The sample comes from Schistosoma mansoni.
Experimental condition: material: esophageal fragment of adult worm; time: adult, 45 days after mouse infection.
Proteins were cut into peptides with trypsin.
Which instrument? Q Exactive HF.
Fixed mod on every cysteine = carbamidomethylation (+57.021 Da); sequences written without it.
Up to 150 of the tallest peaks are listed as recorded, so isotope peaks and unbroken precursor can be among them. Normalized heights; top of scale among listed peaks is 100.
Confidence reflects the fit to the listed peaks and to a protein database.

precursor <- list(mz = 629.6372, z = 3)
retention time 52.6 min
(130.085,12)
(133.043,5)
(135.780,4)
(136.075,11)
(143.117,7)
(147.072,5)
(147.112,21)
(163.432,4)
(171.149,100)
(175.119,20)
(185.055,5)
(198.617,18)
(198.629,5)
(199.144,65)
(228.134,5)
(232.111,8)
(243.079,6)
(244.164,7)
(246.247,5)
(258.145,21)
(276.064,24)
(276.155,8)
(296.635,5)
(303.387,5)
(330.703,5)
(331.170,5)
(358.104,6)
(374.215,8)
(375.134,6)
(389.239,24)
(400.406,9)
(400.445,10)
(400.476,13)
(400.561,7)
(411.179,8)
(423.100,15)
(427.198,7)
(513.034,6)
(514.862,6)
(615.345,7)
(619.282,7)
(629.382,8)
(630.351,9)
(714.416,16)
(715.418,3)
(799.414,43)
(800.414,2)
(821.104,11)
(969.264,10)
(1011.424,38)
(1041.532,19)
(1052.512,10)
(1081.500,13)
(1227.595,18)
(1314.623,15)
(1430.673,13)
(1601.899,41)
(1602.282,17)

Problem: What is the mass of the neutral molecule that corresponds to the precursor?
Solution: 1885.890 Da, which is the difference m/z − 1.00728 multiplied by 3.

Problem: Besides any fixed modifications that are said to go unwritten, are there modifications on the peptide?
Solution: No, nothing to report.

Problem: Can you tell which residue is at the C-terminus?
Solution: K = lysine.

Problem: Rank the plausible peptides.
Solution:
1. VVVCDSGEEICHILEK (prob. 99%)

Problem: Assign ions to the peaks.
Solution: [(130.085, "y1-NH3"), (133.043, "imm. C(cam)"), (147.112, "y1"), (171.149, "a2"), (199.144, "b2"), (258.145, "y2-H2O"), (276.064, "internal-CD"), (276.155, "y2"), (375.134, "internal-VCD"), (389.239, "y3"), (411.179, "internal-ICH"), (799.414, "y6"), (800.414, "y6 iso1"), (1041.532, "y8"), (1227.595, "y10"), (1314.623, "y11")]

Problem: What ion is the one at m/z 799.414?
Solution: Peak m/z 799.414 -> y6: the last 6 residues (CHILEK), charge 1+.

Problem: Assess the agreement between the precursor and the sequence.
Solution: Expected m/z 629.6377; deviation -0.9 ppm.